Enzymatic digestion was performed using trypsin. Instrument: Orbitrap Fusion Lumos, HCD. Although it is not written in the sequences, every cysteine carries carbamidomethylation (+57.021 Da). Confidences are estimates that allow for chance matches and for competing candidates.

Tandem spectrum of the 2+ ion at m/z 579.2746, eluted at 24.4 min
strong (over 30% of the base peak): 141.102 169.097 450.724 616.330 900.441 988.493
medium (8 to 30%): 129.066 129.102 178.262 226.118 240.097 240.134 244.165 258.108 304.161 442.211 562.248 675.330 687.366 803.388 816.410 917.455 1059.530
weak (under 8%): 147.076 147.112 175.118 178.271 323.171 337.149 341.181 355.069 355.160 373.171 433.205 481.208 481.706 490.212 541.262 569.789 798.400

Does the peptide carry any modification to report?
No, none.

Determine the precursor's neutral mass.
(m/z − 1.00728) × 2 = 1156.535 Da.

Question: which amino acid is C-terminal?
That is arginine (R).

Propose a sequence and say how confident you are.
EQPQLEEER
Confidence: 99%
Lower-ranked matches: nothing close

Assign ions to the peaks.
900.441 -> y7, 450.724 -> y7++, 240.097 -> b2-H2O, 675.330 -> y5, 442.211 -> y7-NH3++, 562.248 -> y4, 258.108 -> b2, 803.388 -> y6, 304.161 -> y2, 175.118 -> y1, 355.160 -> b3, 337.149 -> b3-H2O, 433.205 -> y3

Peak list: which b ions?
b2 and b3.

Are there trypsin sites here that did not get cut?
No site was missed.

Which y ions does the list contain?
y1, y2, y3, y4, y5, y6 and y7.